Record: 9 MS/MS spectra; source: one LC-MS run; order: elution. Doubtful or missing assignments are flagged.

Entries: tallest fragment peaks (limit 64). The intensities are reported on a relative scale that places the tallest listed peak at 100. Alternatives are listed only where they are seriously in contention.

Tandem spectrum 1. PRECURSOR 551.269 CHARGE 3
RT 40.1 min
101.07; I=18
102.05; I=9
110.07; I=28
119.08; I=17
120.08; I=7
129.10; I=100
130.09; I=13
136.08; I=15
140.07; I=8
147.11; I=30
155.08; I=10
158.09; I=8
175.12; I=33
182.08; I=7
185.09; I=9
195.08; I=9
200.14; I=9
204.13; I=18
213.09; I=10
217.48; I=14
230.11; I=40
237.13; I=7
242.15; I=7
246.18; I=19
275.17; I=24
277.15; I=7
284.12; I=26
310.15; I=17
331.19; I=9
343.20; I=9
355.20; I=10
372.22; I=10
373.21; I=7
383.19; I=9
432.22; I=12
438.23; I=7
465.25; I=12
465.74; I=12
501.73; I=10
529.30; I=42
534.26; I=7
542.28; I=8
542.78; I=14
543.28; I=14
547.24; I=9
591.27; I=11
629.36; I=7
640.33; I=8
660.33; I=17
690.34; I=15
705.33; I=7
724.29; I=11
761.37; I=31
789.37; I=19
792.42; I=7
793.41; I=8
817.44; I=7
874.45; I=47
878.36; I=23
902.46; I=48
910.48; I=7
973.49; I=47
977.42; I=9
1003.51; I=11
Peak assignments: 147.11 [y1], 246.18 [y2], 529.30 [y5], 910.48 [y9], 129.10 [y1-H2O], 130.09 [y1-NH3], 343.20 [y3-H2O], 640.33 [y6-NH3], 213.09 [b2-H2O], 724.29 [b7-H2O], 878.36 [b9-H2O], 977.42 [b10-H2O], 102.05 [a1], 284.12 [internal PAD], 383.19 [internal PADV], 101.07 [imm. Q], 110.07 [imm. H]
Possible sequences:
1. ETGTEHSPGVQPADVK, 0.90
Elemental formula: C69H110N20O27 | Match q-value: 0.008 | Taxon: Homo sapiens
Probable second peptide in the scan: KALELDQER/2 at m/z 551.30, with 175.12 [y1], 200.14 [b2], 432.22 [y3], 547.24 [y4], 660.33 [y5], 789.37 [y6], 902.46 [y7], 973.49 [y8]

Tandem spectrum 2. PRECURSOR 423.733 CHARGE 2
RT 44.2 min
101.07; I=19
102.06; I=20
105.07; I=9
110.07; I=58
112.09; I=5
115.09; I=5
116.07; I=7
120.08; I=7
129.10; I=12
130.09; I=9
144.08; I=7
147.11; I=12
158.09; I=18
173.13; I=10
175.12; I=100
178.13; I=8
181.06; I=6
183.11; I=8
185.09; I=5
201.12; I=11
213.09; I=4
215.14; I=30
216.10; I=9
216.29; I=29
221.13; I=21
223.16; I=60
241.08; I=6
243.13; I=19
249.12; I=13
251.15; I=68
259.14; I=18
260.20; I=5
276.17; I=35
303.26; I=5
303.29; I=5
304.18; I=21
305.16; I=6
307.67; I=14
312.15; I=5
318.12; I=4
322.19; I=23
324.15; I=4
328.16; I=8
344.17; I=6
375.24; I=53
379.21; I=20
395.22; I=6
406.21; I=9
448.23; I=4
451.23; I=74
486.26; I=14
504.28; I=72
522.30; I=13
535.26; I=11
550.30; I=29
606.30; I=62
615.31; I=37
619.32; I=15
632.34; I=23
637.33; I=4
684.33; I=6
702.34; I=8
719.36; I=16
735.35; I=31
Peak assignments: none made
Possible sequences: no reliable match
Part of the spectrum fits: HIAEVSQEVTR/3 at m/z 423.56, with 175.12 [y1], 251.15 [b2], 276.17 [y2], 322.19 [b3], 375.24 [y3], 451.23 [b4], 504.28 [y4], 550.30 [b5], 632.34 [y5], 637.33 [b6], 719.36 [y6]

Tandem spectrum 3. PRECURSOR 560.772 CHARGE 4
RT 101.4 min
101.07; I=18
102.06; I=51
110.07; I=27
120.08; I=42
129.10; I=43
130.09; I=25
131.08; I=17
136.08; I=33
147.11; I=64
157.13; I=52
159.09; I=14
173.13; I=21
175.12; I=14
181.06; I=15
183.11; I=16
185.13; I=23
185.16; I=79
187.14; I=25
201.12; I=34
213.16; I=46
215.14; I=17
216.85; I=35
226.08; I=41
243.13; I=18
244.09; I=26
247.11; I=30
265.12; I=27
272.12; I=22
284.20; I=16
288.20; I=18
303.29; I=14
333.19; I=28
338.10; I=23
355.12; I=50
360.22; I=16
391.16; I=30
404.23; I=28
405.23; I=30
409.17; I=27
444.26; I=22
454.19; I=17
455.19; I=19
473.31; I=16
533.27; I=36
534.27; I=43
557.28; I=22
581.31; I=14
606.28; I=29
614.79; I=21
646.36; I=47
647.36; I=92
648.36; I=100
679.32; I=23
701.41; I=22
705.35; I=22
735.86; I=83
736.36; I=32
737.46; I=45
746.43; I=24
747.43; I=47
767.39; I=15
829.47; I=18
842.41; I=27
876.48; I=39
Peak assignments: none made
Possible sequences: unidentified

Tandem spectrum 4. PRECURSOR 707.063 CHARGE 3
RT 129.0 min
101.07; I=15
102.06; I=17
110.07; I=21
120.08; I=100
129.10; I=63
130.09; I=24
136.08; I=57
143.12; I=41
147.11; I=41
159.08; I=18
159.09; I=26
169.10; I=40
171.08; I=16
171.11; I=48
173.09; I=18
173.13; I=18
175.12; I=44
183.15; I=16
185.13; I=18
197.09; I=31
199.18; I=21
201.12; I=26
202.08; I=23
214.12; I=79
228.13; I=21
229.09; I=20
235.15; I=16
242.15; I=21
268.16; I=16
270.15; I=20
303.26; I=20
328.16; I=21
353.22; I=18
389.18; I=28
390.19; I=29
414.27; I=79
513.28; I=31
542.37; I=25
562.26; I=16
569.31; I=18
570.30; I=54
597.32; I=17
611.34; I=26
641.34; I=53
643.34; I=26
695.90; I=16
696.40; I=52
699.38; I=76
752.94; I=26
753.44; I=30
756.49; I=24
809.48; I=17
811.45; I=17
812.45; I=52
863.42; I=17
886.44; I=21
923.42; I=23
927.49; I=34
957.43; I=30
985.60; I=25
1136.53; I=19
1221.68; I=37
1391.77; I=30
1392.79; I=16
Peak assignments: none made
Possible sequences: no peptide assigned

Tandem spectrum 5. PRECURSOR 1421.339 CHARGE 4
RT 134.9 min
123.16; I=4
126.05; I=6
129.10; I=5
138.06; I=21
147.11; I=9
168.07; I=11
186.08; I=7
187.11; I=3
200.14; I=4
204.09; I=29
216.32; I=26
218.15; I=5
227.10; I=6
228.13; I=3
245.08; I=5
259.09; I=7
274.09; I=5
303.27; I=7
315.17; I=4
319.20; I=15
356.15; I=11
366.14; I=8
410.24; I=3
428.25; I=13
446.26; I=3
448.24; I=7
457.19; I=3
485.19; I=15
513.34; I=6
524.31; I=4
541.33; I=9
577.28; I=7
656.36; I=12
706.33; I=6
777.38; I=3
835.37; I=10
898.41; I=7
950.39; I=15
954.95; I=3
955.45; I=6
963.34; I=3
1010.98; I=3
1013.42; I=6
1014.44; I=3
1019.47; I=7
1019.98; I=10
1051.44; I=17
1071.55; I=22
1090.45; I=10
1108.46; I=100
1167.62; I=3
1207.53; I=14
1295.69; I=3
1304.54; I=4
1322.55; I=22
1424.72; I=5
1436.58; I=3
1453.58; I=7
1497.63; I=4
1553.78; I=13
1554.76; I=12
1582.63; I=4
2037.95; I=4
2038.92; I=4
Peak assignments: none made
Possible sequences: unidentified

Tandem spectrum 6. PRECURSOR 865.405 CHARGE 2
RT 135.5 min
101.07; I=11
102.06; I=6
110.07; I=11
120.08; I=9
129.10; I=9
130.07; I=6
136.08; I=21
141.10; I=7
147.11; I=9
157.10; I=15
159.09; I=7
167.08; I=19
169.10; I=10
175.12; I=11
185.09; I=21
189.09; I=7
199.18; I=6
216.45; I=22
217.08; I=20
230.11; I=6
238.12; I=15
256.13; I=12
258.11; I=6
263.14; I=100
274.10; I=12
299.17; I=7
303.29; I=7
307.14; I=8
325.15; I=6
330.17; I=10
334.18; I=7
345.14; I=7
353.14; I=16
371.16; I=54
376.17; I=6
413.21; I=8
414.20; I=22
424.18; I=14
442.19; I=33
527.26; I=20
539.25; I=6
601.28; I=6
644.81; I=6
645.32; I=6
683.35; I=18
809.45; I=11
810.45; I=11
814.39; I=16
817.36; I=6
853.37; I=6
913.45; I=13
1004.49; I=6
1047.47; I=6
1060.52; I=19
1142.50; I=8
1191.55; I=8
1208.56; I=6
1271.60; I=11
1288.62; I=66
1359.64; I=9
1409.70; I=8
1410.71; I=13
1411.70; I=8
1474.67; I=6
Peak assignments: none made
Possible sequences: unidentified

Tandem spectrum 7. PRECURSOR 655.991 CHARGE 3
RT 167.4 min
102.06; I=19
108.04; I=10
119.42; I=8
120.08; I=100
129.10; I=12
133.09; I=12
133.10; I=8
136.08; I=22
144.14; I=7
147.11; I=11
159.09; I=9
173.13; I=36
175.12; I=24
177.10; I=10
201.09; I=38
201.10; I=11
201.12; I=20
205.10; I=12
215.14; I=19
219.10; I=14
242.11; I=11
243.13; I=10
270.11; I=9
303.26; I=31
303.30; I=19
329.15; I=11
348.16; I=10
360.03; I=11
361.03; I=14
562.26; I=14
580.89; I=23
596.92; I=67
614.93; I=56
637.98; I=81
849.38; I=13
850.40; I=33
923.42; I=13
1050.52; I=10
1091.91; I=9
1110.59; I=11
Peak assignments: none made
Possible sequences: unassigned

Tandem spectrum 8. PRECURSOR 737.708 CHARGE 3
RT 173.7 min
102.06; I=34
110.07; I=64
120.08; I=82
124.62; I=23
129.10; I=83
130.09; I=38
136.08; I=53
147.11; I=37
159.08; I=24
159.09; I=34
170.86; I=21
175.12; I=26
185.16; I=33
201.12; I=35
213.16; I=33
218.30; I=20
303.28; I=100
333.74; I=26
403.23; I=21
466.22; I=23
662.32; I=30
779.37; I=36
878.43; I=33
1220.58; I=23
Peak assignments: none made
Possible sequences: unassigned

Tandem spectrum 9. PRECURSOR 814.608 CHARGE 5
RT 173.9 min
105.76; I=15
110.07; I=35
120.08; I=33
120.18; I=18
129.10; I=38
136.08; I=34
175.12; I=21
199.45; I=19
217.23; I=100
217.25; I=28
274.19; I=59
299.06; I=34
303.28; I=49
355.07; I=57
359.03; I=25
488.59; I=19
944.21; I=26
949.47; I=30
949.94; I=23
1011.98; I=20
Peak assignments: none made
Possible sequences: unknown

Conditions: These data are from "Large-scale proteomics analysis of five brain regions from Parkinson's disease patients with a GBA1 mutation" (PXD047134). The sample under study is from Homo sapiens. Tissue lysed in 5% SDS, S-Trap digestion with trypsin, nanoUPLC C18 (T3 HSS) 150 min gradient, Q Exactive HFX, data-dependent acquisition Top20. Cleaved with trypsin. Frag. method: HCD.